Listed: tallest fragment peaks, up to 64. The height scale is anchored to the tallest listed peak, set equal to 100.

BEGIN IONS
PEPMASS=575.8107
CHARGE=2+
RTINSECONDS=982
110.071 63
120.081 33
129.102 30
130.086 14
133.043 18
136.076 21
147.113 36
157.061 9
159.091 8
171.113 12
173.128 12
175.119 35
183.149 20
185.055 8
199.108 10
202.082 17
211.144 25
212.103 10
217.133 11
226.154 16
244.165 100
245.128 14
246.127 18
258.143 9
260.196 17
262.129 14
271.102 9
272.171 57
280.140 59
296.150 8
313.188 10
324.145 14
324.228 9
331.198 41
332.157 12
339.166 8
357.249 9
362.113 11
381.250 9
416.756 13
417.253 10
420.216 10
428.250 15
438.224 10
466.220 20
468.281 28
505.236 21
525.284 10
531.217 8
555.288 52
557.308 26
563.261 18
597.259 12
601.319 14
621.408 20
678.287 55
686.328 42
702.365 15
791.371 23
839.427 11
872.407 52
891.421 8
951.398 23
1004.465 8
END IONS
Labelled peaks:
m/z 147.11: y1 +K
m/z 260.20: y2 +L
m/z 601.32: y5 +PDE
m/z 702.37: y6 +T
m/z 839.43: y7 +H
m/z 420.22: y7²⁺
m/z 525.28: y9²⁺ +PL
m/z 199.11: b2 +TP
m/z 891.42: b8
m/z 129.10: y1-H2O
m/z 130.09: y1-NH3
m/z 171.11: a2
m/z 110.07: immonium H
Best candidate: TPLHTPDELK
Match probability: 99%
Also possible: none close
Elemental formula: C51H83N13O17; Theoretical neutral mass: 1149.6030 Da; Cleavages seen: 7 of 9; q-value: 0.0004; Precursor neutral mass: 1149.607 Da; Order not shown by the fragments: P6-E8

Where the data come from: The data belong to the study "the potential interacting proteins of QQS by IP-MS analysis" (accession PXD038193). Sample organism: Arabidopsis thaliana. Sample conditions: material: anthers; time: flower stage 12-15; genotype: wild type; extract: anti-FLAG immunoprecipitation. Protease used: trypsin. Fragmentation was carried out by HCD, with LTQ as the instrument.